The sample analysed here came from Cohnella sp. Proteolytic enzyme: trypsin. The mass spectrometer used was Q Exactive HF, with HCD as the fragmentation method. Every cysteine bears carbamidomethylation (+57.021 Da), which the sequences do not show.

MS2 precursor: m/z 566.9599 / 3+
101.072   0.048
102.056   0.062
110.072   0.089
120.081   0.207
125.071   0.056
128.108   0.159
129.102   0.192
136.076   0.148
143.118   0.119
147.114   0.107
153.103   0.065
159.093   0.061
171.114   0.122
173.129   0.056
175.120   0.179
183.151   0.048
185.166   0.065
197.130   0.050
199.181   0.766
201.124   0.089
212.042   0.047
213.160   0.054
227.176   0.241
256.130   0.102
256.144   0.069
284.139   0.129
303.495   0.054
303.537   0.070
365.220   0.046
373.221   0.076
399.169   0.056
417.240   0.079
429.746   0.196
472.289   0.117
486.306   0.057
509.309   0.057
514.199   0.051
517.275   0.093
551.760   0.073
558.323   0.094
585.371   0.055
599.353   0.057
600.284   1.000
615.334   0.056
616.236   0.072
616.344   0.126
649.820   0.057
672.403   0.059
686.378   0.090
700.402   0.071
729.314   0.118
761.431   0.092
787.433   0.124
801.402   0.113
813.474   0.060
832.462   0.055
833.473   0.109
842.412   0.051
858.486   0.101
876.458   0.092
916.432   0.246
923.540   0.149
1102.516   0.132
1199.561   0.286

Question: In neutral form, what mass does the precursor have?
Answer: 1697.858 Da. Working: subtract the proton mass 1.00728 from the m/z, then multiply by 3.

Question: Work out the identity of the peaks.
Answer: 175.120 [y1], 558.323 [y4], 615.334 [y5], 686.378 [y6], 801.402 [y7], 916.432 [y8], 1102.516 [y9], 551.760 [y9 2+], 1199.561 [y10], 600.284 [y10 2+], 649.820 [y11 2+], 227.176 [b2], 199.181 [a2], 173.129 [int IS-CO], 197.130 [int VP], 201.124 [int IS], 256.144 [int PW-CO], 284.139 [int PW], 399.169 [int PWD], 514.199 [int PWDD], 110.072 [imm H], 120.081 [imm F], 159.093 [imm W]

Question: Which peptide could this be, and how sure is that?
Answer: LISSVPWDDAGHFVR, 0.99